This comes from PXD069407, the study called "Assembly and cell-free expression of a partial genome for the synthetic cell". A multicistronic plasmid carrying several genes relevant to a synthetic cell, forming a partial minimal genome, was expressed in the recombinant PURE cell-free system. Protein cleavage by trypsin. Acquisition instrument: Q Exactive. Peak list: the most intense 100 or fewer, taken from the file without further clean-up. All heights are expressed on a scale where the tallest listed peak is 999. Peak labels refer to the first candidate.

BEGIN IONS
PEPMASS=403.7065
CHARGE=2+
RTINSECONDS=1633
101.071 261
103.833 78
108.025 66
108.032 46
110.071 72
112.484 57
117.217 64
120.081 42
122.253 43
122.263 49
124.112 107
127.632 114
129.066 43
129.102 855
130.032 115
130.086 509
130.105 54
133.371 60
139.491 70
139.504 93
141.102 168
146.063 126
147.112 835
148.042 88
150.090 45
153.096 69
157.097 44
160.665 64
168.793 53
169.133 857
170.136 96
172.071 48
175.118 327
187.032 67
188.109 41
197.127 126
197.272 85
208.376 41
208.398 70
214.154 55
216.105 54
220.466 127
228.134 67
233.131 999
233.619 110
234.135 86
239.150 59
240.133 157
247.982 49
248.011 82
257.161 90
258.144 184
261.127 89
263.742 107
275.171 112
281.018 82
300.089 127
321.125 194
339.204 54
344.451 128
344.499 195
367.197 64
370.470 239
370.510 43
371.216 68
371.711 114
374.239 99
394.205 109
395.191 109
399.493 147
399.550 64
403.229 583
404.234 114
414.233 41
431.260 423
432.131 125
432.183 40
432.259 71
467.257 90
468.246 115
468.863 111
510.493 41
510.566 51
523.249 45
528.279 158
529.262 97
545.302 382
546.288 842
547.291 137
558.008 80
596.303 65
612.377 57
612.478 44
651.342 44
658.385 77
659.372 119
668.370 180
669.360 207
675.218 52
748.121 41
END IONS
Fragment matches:
y1 147.112
y2 275.171
y3 374.239
y4 431.260
y5 546.288
y6 659.372
b2 261.127
y1-H2O 129.102
y1-NH3 130.086
y2-H2O 257.161
y2-NH3 258.144
y4-NH3 414.233
y5-NH3 529.262
b2-CH4SO 197.127
b5-CH4SO 468.246
b6-CH4SO 596.303
a2 233.131
p-CH4SO++ 371.711
p-NH3++ 395.191
immonium Q 101.071
y1-H2O M+1 130.105
a2 M+1 234.135
y4 M+1 432.259
y5 M+1 547.291
Assignment: M(+15.99)LN(+0.98)GVQK 0.99
Mods: oxidation on M1 and deamidation on N3; Molecular formula: C33H59N9O12S; Theoretical neutral mass: 805.4004 Da; Matched intensity: 44%; Backbone bonds with an ion: 6 of 6; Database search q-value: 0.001; Source protein: Glycerol-3-phosphate acyltransferase (plsB, P58130); Residues: 146-152; Order not fixed by the main ion series: none